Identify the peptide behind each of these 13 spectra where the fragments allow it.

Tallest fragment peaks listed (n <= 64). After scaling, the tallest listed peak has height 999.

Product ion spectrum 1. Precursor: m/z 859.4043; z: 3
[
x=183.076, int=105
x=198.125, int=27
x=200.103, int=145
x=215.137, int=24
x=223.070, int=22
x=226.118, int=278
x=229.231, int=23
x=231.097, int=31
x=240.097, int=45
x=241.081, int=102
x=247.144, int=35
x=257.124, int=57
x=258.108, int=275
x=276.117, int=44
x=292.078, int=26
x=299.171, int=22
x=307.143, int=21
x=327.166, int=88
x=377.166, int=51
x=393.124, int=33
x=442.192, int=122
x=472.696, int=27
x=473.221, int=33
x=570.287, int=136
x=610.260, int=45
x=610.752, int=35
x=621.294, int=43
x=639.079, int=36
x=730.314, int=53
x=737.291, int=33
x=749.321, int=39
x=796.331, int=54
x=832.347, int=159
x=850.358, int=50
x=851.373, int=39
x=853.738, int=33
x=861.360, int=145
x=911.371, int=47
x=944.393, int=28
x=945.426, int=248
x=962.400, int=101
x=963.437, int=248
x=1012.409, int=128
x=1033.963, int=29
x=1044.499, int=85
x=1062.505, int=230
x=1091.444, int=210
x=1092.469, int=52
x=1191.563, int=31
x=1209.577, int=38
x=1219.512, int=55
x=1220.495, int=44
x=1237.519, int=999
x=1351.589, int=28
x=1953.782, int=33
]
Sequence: YKTFM(+15.99)IDEILSKETC(+57.02)DYFEK
Est. probability: 0.60
Next best: none close
Peak labels: 1091.444 y8+ | 861.360 y6+ | 570.287 b9-H2O++ | 962.400 y7+ | 1044.499 b8+ | 1219.512 y9+ | 610.260 y9++ | 853.738 parent-NH3+++ | 944.393 y7-H2O+ | 472.696 y7-H2O++

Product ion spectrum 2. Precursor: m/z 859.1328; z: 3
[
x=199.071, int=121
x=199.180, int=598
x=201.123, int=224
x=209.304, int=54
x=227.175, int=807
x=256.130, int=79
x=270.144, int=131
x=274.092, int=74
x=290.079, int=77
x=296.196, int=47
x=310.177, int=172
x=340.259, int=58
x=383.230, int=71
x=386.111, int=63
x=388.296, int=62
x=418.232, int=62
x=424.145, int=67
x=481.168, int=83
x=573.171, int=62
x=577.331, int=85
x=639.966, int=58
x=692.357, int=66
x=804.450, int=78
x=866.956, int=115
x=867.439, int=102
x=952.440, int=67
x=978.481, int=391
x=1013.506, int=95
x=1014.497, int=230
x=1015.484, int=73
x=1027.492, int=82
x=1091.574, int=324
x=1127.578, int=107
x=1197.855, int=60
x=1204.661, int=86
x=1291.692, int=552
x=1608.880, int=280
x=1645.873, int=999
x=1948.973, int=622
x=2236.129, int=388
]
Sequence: LLISSLSESPASVSILSQADNTSKK
Est. probability: 0.90
Next best: none close
Bonds covered: 11 of 24; Order not fixed by the main ion series: S4-L6, S7-E8, P10-V13, S17-A19, N21-K25
Peak labels: 1645.873 y16+ | 227.175 b2+ | 1948.973 y19+ | 199.180 a2+ | 1291.692 y12+ | 978.481 y9+ | 2236.129 y22+ | 1091.574 y10+ | 201.123 internal-IS | 866.956 y17++ | 1204.661 y11+ | 577.331 y5+ | 256.130 internal-SPA | 692.357 y6+ | 340.259 b3+

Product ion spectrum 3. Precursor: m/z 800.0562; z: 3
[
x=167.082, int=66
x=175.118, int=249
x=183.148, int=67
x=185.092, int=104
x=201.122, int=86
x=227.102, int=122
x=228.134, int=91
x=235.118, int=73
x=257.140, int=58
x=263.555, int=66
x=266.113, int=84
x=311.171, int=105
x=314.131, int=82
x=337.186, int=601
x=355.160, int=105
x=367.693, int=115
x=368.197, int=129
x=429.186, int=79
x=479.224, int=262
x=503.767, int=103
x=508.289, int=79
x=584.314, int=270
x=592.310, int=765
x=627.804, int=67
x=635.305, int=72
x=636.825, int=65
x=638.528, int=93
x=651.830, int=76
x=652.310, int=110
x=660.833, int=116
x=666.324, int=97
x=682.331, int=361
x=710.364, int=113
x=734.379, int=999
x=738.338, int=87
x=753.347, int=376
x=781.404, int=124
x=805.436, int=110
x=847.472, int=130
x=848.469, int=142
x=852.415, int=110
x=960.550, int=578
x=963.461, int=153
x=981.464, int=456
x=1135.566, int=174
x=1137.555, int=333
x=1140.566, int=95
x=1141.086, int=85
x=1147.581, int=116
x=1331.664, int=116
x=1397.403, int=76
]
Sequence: (-17.03)-QGPVNLLSDPEQGVEVTGQYER
Est. probability: 0.90
Next best: none close
Bonds covered: 9 of 21; Order not fixed by the main ion series: Q1-P3, V4-N5, L7-Q12, G13-V14, G18-E21
Peak labels: 592.310 b6+ | 981.464 y8+ | 753.347 y6+ | 1137.555 y10+ | 479.224 b5+ | 175.118 y1+ | 1135.566 y21-NH3++ | 963.461 y8-H2O+ | 852.415 y7+ | 652.310 y5+ | 355.160 internal-PEQ | 311.171 internal-PVN | 266.113 b3+

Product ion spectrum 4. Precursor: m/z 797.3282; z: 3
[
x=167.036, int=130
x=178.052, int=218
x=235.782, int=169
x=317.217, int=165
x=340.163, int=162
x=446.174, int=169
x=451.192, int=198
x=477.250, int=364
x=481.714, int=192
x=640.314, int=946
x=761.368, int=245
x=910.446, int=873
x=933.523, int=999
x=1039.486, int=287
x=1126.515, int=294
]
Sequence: QPNQC(+57.02)TQC(+57.02)SC(+57.02)SEGNVYC(+57.02)GLK
Est. probability: 0.90
Next best: none close
Bonds covered: 7 of 19; Order not fixed by the main ion series: Q1-N3, Q4-C10, G13-V15, G18-K20
Peak labels: 640.314 y5+ | 910.446 y8+ | 477.250 y4+ | 1126.515 y10+ | 1039.486 y9+ | 451.192 b4-NH3+ | 317.217 y3+ | 340.163 b3+

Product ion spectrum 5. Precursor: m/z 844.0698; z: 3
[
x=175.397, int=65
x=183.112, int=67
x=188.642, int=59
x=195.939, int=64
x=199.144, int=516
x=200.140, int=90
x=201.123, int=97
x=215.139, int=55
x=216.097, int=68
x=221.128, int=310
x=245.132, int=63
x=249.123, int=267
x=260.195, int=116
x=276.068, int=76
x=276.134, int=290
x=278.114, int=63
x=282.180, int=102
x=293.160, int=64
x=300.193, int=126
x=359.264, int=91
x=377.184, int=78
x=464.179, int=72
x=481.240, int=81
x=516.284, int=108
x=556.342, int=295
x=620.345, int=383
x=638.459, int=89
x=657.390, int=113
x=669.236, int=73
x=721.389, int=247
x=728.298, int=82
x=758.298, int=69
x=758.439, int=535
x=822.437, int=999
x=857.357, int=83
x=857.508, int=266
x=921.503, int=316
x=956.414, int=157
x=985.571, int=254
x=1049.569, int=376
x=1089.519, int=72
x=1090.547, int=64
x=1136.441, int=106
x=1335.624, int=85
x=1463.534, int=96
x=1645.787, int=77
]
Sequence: VVTFC(+57.02)DYAYNTFQVTTGGM(+15.99)VLK
Est. probability: 0.90
Next best: none close
Bonds covered: 10 of 21; Order not fixed by the main ion series: F4-A8, Y9-F12, G17-M19, L21-K22
Peak labels: 822.437 y8+ | 758.439 y8-CH4SO+ | 199.144 b2+ | 620.345 y6+ | 1049.569 y10+ | 921.503 y9+ | 221.128 internal-TF-CO | 556.342 y6-CH4SO+ | 276.134 internal-FQ | 249.123 internal-TF | 857.508 y9-CH4SO+ | 985.571 y10-CH4SO+ | 721.389 y7+ | 956.414 b8+ | 300.193 b3+ | 260.195 y2+ | 657.390 y7-CH4SO+ | 516.284 y10-H2O++ | 282.180 b3-H2O+ | 201.123 internal-VT | 359.264 y3+ | 377.184 internal-TFQ | 216.097 internal-NT | 183.112 internal-VT-H2O | 278.114 internal-YN

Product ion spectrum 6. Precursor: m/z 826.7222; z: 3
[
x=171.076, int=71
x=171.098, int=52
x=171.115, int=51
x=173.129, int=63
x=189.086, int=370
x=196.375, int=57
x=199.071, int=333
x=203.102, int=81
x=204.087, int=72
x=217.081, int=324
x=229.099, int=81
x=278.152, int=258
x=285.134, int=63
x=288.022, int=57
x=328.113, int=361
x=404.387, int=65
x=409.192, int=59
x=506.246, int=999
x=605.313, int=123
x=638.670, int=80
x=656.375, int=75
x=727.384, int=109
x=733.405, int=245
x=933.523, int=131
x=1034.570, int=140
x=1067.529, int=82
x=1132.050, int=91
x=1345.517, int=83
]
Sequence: DTEEEDFHVDQVTTVKVPMMK
Est. probability: 0.90
Next best: none close
Bonds covered: 9 of 20; Order not fixed by the main ion series: D1-T2, E3-Q11, T14-V15, M20-K21
Peak labels: 506.246 y4+ | 189.086 a2+ | 328.113 b3-H2O+ | 199.071 b2-H2O+ | 217.081 b2+ | 278.152 y2+ | 733.405 y6+ | 1034.570 y9+ | 933.523 y8+ | 605.313 y5+ | 1345.517 b11+ | 229.099 internal-PM | 203.102 internal-TT | 285.134 internal-FH | 409.192 y3+

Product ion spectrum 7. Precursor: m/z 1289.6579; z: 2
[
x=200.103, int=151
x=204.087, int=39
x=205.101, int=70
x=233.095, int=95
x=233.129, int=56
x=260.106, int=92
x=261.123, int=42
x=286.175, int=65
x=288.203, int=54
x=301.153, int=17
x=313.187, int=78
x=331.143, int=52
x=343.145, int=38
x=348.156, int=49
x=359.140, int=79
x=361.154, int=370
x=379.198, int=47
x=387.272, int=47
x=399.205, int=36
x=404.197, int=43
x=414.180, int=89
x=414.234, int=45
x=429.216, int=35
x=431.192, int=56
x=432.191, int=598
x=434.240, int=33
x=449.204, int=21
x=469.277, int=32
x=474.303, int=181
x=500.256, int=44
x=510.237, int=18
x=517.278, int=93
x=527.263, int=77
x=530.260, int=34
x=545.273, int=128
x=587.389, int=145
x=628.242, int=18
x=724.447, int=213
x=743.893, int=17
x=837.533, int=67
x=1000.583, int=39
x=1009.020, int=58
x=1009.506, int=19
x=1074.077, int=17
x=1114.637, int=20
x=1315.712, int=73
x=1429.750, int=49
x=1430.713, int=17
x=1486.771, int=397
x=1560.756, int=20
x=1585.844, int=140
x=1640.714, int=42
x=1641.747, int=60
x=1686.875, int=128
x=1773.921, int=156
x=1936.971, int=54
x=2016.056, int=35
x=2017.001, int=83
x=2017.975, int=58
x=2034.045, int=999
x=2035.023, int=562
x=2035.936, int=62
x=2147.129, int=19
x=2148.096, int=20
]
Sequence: TMQALPYSTVGNSNNYLHLSVLR
Est. probability: 0.99
Next best: none close
Bonds covered: 19 of 22; Order not fixed by the main ion series: T1-M2, S13-N14, L22-R23
Peak labels: 2034.045 y18+ | 432.191 b4+ | 1486.771 y13+ | 361.154 b3+ | 724.447 y6+ | 474.303 y4+ | 1773.921 y16+ | 200.103 internal-QA | 587.389 y5+ | 1585.844 y14+ | 1686.875 y15+ | 545.273 b5+ | 233.095 b2+ | 517.278 a5+ | 260.106 internal-MQ | 414.180 b4-H2O+ | 2017.001 y18-NH3+ | 313.187 internal-QAL | 527.263 b5-H2O+ | 1315.712 y11+ | 205.101 a2+ | 837.533 y7+ | 1009.020 y18-NH3++ | 233.129 internal-PY-CO | 288.203 y2+ | 1936.971 y17+ | 331.143 internal-MQA | 1429.750 y12+ | 348.156 internal-PYS | 387.272 y3+ | 404.197 a4+ | 261.123 internal-PY | 1000.583 y8+ | 343.145 b3-H2O+ | 2016.056 y18-H2O+ | 449.204 internal-PYST | 1114.637 y9+ | 2147.129 y19+ | 1074.077 y19++ | 743.893 y13++

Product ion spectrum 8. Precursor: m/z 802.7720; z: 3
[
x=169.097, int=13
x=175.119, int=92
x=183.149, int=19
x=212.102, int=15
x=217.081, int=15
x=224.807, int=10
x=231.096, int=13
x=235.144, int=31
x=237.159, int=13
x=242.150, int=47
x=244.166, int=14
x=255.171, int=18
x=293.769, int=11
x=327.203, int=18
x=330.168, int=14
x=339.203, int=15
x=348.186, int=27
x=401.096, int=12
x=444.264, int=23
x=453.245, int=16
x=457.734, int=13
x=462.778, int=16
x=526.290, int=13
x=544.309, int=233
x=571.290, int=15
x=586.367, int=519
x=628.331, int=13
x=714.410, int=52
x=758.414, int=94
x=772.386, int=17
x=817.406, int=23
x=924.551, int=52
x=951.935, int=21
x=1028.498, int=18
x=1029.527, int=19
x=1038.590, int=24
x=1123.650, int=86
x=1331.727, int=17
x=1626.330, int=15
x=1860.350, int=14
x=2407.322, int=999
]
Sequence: VYKAPEEPNIQVNPLGIPVNSK
Est. probability: 0.90
Next best: none close
Bonds covered: 9 of 21; Order not fixed by the main ion series: V1-E7, Q11-V12, P14-L15, G16-I17, P18-V19, N20-K22
Peak labels: 544.309 y5+ | 924.551 y9+ | 714.410 y7+ | 235.144 a2+ | 348.186 y3+ | 1038.590 y10+ | 817.406 b7+ | 444.264 b4-H2O+ | 1028.498 b9+ | 462.778 y9++ | 571.290 b10++ | 457.734 b8++ | 526.290 y5-H2O+

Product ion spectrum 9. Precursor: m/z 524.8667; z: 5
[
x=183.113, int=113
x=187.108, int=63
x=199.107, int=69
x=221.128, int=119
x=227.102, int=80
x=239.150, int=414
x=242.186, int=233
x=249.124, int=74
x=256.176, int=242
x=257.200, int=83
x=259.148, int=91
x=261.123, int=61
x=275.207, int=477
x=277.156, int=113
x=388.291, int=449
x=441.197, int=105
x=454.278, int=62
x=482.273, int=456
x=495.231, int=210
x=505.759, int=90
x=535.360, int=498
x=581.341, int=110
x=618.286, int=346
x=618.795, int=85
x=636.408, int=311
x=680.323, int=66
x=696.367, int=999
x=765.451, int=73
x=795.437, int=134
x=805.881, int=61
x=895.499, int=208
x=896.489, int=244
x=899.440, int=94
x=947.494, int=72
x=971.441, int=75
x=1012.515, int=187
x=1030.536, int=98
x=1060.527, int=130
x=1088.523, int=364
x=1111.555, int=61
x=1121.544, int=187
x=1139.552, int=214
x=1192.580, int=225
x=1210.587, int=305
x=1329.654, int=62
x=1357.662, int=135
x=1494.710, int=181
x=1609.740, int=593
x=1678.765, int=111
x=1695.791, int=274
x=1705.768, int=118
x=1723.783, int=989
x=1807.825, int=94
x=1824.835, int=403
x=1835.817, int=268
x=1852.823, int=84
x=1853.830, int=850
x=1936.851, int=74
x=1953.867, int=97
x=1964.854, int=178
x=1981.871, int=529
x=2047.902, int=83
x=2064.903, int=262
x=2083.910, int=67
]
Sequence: SGSHRPHTEVFPYILADDKWHK
Est. probability: 0.60
Next best: none close
Peak labels: 1088.523 b10+ | 495.231 b9++ | 1012.515 y8+ | 1060.527 a10+ | 899.440 y7+ | 971.441 b9-H2O+

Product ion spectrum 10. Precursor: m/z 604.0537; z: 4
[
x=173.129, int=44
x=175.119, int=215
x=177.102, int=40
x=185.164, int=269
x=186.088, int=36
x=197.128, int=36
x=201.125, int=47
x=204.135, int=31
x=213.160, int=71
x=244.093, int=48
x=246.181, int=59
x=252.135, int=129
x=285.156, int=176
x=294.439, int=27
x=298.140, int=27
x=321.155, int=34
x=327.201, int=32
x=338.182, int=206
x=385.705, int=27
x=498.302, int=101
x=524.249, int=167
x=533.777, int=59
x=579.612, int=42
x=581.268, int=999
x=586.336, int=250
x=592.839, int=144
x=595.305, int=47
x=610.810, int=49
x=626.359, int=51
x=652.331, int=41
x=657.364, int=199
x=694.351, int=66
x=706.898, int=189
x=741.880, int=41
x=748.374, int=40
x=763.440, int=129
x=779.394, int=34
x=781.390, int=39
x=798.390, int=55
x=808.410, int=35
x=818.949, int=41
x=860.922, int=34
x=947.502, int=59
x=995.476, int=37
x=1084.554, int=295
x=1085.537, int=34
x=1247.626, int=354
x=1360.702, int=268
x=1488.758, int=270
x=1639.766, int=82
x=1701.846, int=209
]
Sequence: RLIDQYGTHYLQSGSLGGEYR
Est. probability: 0.99
Next best: none close
Bonds covered: 13 of 20; Order not fixed by the main ion series: R1-D4, Y6-T8, S13-G14, G18-E19
Peak labels: 581.268 y5+ | 1247.626 b10+ | 1084.554 b9+ | 1488.758 b12+ | 1360.702 b11+ | 175.119 y1+ | 1701.846 b15-H2O+ | 338.182 y2+ | 524.249 y4+ | 498.302 b4+ | 694.351 y6+ | 947.502 b8+ | 533.777 b9-H2O++ | 626.359 b5+ | 244.093 internal-DQ | 201.125 internal-SL | 173.129 internal-SL-CO | 781.390 y7+ | 321.155 y2-NH3+ | 779.394 b13-H2O++

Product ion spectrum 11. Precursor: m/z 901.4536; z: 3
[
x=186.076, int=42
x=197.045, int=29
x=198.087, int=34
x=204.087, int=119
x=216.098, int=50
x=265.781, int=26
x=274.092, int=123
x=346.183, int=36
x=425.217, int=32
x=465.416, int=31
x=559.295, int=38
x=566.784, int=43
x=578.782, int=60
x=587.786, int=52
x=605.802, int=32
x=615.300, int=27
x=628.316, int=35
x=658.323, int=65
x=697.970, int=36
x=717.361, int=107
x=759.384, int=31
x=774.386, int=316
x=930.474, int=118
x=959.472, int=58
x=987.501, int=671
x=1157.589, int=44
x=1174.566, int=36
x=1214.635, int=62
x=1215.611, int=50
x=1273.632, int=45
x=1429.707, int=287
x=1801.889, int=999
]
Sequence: KSNEQATSLNTVGGTGGIGGVGGTGGVGNR
Est. probability: 0.90
Next best: none close
Bonds covered: 12 of 29; Order not fixed by the main ion series: K1-A6, T7-L9, N10-T11, G13-T15, G17-I18, G20-V21, G23-T24, G25-V27, G28-R30
Peak labels: 987.501 y12+ | 774.386 y9+ | 1429.707 y18+ | 930.474 y11+ | 717.361 y8+ | 658.323 b6+ | 1214.635 y15+ | 578.782 b11-H2O++ | 959.472 b9+ | 587.786 b11++ | 216.098 internal-NT | 1273.632 b12+ | 1157.589 y14+ | 559.295 y6+ | 1174.566 b11+ | 346.183 y3+ | 628.316 b12-H2O++ | 198.087 internal-NT-H2O

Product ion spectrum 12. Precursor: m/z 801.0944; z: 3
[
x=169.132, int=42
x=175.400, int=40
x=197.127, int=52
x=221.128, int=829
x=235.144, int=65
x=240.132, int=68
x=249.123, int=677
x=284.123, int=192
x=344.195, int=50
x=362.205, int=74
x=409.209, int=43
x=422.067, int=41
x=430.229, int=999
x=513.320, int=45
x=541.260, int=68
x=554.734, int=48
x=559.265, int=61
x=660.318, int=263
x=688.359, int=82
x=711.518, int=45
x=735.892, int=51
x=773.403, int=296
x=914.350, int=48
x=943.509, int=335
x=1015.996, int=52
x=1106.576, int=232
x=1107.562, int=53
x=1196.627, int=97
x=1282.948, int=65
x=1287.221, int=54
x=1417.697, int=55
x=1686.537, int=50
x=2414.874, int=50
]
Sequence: TFIFSEKPVFVYGLLTEPGEK
Est. probability: 0.90
Next best: none close
Bonds covered: 9 of 20; Order not fixed by the main ion series: T1-F2, F4-F10, G13-L14, P18-K21
Peak labels: 430.229 y4+ | 221.128 a2+ | 249.123 b2+ | 943.509 y9+ | 773.403 y7+ | 660.318 y6+ | 1106.576 y10+ | 284.123 internal-EPG | 1196.627 b10+ | 362.205 b3+ | 541.260 y5-H2O+ | 559.265 y5+ | 197.127 internal-PV | 344.195 b3-H2O+ | 169.132 internal-PV-CO

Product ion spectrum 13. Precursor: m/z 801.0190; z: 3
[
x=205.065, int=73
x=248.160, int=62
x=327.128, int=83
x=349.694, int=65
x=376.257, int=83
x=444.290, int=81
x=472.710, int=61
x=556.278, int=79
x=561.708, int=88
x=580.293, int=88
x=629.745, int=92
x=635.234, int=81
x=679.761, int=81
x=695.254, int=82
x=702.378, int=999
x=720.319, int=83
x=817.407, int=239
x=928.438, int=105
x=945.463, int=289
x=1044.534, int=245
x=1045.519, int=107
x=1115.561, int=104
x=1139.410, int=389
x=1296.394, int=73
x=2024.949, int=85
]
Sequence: GM(+15.99)DSC(+57.02)KGDSGGAFAVQDPNDKTK
Est. probability: 0.90
Next best: none close
Bonds covered: 10 of 22; Order not fixed by the main ion series: G1-M2, D3-K6, G7-A12, P18-D20, T22-K23
Peak labels: 702.378 y6+ | 1139.410 b12+ | 945.463 y8+ | 1044.534 y9+ | 817.407 y7+ | 928.438 y8-NH3+ | 1115.561 y10+ | 376.257 y3+ | 327.128 internal-DPN | 695.254 b6+ | 635.234 b13-NH3++ | 205.065 b2+ | 248.160 y2+

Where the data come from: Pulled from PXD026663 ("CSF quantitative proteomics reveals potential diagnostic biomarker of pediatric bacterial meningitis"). The specimen is from Homo sapiens. Label-free proteomics of cerebrospinal fluid from children with bacterial meningitis, viral meningitis and non-infected hospital controls. The aim is to find proteins that distinguish bacterial meningitis from the other groups as diagnostic biomarkers. Proteins were digested with trypsin. The spectra were recorded on Q Exactive. Processing: isotope clusters collapsed and converted to charge 1; other peaks left as measured.